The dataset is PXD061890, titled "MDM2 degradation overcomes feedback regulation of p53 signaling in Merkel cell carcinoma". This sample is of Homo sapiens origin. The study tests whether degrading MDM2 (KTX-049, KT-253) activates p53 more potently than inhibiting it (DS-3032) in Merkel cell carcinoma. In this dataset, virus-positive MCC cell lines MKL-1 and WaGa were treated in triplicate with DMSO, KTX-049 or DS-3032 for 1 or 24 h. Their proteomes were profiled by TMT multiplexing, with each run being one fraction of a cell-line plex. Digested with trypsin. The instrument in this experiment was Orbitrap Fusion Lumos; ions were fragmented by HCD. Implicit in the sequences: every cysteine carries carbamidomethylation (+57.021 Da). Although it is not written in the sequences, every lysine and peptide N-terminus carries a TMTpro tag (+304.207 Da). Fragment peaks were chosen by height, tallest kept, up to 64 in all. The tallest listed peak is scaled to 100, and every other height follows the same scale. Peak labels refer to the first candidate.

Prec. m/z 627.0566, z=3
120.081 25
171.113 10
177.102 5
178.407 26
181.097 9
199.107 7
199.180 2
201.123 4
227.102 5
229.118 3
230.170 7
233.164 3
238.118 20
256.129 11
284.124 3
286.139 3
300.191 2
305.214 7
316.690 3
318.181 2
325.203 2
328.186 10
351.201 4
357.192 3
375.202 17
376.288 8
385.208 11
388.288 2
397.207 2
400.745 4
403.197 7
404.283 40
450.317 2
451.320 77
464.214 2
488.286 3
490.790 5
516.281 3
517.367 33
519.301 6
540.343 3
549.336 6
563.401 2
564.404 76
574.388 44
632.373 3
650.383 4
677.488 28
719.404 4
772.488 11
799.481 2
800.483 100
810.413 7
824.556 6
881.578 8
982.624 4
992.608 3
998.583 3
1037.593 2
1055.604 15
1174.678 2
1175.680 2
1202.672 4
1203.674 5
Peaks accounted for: 800.483 = b5+, 451.320 = y1+, 564.404 = y2+, 574.388 = b3+, 404.283 = b1+, 517.367 = b2+, 677.488 = y3+, 120.081 = immonium F, 238.118 = internal-PTG-H2O, 1055.604 = b8+, 772.488 = a5+, 256.129 = internal-PTG, 171.113 = internal-IG, 181.097 = internal-PT-H2O, 376.288 = a1+, 881.578 = y5+, 305.214 = whole tag, 403.197 = internal-PTGF, 199.107 = internal-PT, 824.556 = y4+, 1203.674 = b9+ M+1, 227.102 = internal-PE, 1202.672 = b9+, 982.624 = y6+, 516.281 = internal-PTGFL, 284.124 = internal-GPE, 998.583 = b7+, 540.343 = y7++, 1037.593 = b8-H2O+, 1175.680 = a9+ M+1, 397.207 = internal-IGPE, 1174.678 = a9+, 318.181 = internal-GFL
Proposed sequence: VIGPEPTGFLLK, probability 0.99
Modifications: only the fixed ones
Calculated monoisotopic mass: 1878.1476 Da
Precursor error: +0.2 ppm
Matched intensity: 78%
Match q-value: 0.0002
Organism: Homo sapiens
Observed mass: 1878.148 Da
Order not shown by the fragments: P4-E5